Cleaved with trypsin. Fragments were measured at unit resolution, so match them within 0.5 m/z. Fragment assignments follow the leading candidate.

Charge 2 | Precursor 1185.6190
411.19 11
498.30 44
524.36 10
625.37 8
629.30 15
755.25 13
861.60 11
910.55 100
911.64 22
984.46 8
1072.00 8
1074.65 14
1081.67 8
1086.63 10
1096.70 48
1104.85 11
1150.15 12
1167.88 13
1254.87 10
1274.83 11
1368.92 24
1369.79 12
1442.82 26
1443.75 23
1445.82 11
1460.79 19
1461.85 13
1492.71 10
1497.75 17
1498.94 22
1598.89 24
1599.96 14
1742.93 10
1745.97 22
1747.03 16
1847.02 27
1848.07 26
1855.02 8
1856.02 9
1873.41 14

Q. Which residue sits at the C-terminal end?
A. Lysine, symbol K.

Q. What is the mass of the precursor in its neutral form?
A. Using (m/z − 1.00728) × 2, the mass is 2369.223 Da.

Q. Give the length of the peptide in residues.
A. 21 amino acid residues.

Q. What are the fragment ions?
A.
mz,ion
411.19,b4
498.30,y4
524.36,b5
625.37,b6
629.30,y5
910.55,y8
911.64,y8 M+1
984.46,b9-H2O
1096.70,y9
1254.87,y11
1274.83,b12
1368.92,y12
1369.79,y12 M+1
1442.82,b13-H2O
1460.79,b13
1461.85,b13 M+1
1497.75,y13
1598.89,y14
1599.96,y14 M+1
1745.97,y15
1747.03,y15 M+1
1847.02,y16
1848.07,y16 M+1
1855.02,b17-H2O

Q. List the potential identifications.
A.
1) LPEAITFTENASWPLAMPVFK(+8) 0.99

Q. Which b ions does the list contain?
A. b4, b5, b6, b12 and b13.

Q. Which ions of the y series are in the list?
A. y4, y5, y8, y9, y11, y12, y13, y14, y15 and y16.

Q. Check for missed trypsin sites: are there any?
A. No site was missed.